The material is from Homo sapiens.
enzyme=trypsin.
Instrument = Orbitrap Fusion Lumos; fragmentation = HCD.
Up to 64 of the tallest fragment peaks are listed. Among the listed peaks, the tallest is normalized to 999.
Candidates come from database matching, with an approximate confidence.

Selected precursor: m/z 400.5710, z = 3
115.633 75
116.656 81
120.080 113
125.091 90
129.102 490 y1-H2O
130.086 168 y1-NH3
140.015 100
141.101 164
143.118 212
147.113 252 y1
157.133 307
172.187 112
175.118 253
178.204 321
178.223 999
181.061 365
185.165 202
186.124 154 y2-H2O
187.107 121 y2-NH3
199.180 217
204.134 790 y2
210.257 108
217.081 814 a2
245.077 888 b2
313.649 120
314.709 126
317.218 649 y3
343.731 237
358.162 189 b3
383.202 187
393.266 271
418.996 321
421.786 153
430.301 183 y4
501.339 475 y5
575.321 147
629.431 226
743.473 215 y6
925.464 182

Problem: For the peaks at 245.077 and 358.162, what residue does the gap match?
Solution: The gap equals 113.085 and corresponds to leucine or isoleucine (L/I), which has a residue mass of 113.084.

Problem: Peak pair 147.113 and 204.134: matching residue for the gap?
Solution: Difference 57.021, in line with glycine (G) (residue mass 57.021).

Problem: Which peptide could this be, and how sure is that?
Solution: DEIVK[+114.0429]ALLGK (very high, 99%)

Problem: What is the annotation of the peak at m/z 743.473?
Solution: The identity of the m/z 743.473 peak is y6: the last 6 residues (KALLGK), charge 1+.

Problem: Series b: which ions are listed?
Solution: b2 and b3.